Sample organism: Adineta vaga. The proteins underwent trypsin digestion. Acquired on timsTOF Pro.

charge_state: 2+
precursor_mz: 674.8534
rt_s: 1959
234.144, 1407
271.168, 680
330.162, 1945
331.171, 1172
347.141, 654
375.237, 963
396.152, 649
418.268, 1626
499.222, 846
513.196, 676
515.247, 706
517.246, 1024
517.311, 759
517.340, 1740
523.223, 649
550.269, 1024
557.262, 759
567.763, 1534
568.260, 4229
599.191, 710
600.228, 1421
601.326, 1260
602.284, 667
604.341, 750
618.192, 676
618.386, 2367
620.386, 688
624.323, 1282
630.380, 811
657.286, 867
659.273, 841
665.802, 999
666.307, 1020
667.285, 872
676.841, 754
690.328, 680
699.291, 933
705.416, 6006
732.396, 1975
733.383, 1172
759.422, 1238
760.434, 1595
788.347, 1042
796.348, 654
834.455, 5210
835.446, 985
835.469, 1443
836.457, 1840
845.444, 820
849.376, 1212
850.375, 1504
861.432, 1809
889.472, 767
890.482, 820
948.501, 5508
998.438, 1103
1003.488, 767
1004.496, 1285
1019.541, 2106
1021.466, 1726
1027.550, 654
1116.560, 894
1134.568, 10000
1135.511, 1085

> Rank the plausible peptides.
TIDANESTVALSK, 0.99

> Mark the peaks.
234.144 y2, 330.162 b3, 418.268 y4, 515.247 b5, 517.340 y5, 618.386 y6, 624.323 y12++, 705.416 y7, 834.455 y8, 948.501 y9, 1019.541 y10, 1116.560 y11-H2O, 1134.568 y11